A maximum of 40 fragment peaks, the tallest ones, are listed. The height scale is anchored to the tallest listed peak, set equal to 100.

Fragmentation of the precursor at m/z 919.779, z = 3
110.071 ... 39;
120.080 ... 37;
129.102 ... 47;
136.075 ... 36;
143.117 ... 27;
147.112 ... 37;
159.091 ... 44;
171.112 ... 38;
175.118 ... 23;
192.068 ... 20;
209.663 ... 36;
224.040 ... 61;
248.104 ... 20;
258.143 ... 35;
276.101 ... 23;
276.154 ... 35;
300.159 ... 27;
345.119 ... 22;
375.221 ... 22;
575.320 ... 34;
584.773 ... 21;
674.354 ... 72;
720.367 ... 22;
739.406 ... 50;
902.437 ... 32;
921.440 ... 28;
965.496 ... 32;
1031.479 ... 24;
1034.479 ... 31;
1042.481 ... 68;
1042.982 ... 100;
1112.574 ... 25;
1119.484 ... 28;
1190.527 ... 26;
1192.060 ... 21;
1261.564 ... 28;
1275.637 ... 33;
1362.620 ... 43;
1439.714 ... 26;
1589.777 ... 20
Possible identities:
1. RPAALTEPEFYWQHNQDPMAVEK | 0.90
PTMs: none | Monoisotopic mass: 2756.3017 Da | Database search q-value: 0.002 | Measured neutral mass: 2756.315 Da | Order not fixed by the main ion series: R1-E7, P8-E9, W12-Q13, N15-D17, P18-A20
Interpreted peaks:
ion	m/z
b17++ isotope	1042.982
y6+	674.354
b17++	1042.481
b7+	739.406
y1-H2O+	129.102
imm W	159.091
imm H	110.071
internal AV	171.112
imm F	120.080
y1+	147.112
imm Y	136.075
y2+	276.154
y2-H2O+	258.143
b11+	1275.637
b9+	965.496
internal AV-CO	143.117
b10+	1112.574
y9+	1031.479
y3+	375.221
y10++	584.773
b20++	1192.060
b13+	1589.777

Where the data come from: The proteins had been digested by trypsin. Spectra from Q Exactive HF.